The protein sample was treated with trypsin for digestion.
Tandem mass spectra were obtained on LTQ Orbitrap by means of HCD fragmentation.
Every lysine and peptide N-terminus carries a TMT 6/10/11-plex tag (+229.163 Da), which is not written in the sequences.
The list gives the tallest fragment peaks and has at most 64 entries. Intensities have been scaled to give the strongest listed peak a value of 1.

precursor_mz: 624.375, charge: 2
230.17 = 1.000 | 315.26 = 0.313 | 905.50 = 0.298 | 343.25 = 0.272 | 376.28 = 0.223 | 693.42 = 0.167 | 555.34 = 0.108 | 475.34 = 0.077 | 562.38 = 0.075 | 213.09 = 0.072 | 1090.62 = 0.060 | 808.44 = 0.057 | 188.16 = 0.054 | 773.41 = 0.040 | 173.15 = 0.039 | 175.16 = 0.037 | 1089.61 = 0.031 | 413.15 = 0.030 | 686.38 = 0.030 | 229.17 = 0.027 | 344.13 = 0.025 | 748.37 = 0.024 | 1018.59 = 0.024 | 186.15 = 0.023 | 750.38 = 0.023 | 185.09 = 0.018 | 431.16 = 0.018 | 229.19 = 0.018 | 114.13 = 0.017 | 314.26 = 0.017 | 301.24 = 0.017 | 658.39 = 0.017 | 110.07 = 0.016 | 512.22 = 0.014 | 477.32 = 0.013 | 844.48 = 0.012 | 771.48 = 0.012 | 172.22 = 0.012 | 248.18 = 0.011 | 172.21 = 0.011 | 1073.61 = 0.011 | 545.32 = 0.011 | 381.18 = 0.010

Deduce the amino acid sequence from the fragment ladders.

Precursor: m/z 624.375; charge: 2+; neutral mass: 1246.735 Da.

Reading from the C-terminal end, the y series starts at water plus a proton (19.018):
y1 376.28: +357.26 = K(+229.16)
y2 475.34: +99.06 = V
y3 562.38: +87.04 = S
y4 693.42: +131.04 = M
y5 808.44: +115.02 = D
y6 905.50: +97.06 = P
End of the y ladder to MH+: 342.24 = L/I with the terminal +229.16

Start at 1.007 (a proton) and follow the b series from the N-terminus:
b1 343.25: +342.24 = L/I with the terminal +229.16
b3 555.34: +212.09 = perhaps D + P (order unknown)
b4 686.38: +131.04 = M
b5 773.41: +87.03 = S
Step from the final b ion to the whole peptide (MH+ - H2O): 456.32 = perhaps K(+229.16) + V (order unknown)

The matching peptide is LPDMSVK; 1246.736 Da is its calculated mass. Caveat: nothing in these steps tells L from I.

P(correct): 0.99
Peak identities: 230.17 intact tag, 315.26 a1, 905.50 y6, 343.25 b1, 376.28 y1, 693.42 y4, 555.34 b3, 475.34 y2, 562.38 y3, 213.09 int(PD), 808.44 y5, 773.41 b5, 686.38 b4, 344.13 int(PDM), 185.09 int(PD-CO), 431.16 int(PDMS)